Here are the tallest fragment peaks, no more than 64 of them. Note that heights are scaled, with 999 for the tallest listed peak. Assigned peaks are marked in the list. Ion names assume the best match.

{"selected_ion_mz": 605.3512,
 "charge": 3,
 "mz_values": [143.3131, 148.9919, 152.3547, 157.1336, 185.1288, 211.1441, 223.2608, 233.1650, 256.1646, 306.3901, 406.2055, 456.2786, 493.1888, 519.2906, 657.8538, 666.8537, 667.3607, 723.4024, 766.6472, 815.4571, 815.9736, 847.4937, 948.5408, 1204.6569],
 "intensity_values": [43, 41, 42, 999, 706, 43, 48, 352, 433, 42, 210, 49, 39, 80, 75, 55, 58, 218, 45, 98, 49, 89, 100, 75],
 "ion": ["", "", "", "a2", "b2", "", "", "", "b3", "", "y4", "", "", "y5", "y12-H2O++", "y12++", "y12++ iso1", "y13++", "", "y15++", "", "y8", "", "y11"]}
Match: ALAILQDEISKILGSSR (confidence 0.99)
Modifications: none; Elemental formula: C79H140N22O26; Theoretical neutral mass: 1813.0309 Da; Precursor mass error: +0.5 ppm; Share of listed intensity explained: 78%; Cleavages seen: 8 of 16; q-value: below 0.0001; Species: Nitrososphaera viennensis; Precursor neutral mass: 1813.032 Da

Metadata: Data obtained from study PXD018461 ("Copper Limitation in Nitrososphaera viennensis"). Sample from Nitrososphaera viennensis EN76. The study examines how the soil ammonia-oxidizing archaeon Nitrososphaera viennensis responds to copper limitation induced by the chelator TETA. Transcriptomics compared copper-limited and copper-replete cultures. Proteomics covered only two copper-limited cultures harvested on day 13, with no control proteomes. Recorded for this sample: strain: EN76; material: cells; treatment: copper limitation (TETA chelator); time: 13 days; extract: TRIzol protein extract. Protease: trypsin. Data were collected on Q Exactive Plus. Fragments with a clear isotope pattern were recalculated as singly charged ions.